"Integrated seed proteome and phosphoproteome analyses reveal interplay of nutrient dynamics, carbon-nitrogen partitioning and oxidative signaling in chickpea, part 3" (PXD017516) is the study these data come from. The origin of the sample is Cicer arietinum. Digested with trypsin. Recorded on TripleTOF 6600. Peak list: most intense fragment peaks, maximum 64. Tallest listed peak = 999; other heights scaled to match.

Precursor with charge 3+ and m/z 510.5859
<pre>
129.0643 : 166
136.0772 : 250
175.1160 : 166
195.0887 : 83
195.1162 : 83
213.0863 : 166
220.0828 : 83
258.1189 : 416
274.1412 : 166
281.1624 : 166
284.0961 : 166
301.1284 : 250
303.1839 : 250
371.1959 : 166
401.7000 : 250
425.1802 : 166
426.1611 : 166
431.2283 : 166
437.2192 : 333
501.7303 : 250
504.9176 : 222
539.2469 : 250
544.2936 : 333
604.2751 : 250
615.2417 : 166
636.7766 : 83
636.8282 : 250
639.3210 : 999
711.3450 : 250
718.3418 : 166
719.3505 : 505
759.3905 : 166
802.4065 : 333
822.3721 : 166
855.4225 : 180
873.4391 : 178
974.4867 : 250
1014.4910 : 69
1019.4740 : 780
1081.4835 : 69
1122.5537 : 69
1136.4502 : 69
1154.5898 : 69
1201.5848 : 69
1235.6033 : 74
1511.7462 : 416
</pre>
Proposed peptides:
1. QEANLTAYAHQQR [near certain, 99%]
Modified residues: none
Elemental formula: C64H100N22O22
Mass error: -1.6 ppm
Backbone bonds with an ion: 9 of 12
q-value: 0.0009
Source protein: Kinesin-like protein KIN-5D (LOC101495697, A0A1S2XC24)
Observed mass: 1528.736 Da
Order not fixed by the main ion series: Q1-E2, A9-H10
Marked peaks:
175.1160	y1
431.2283	y3
639.3210	y5
802.4065	y6
401.7000	y6++
873.4391	y7
437.2192	y7++
974.4867	y8
544.2936	y9++
1201.5848	y10
636.8282	y11++
425.1802	b4-H2O
426.1611	b4-NH3
539.2469	b5-NH3
711.3450	b7-NH3
504.9176	p-NH3+++
136.0772	imm. Y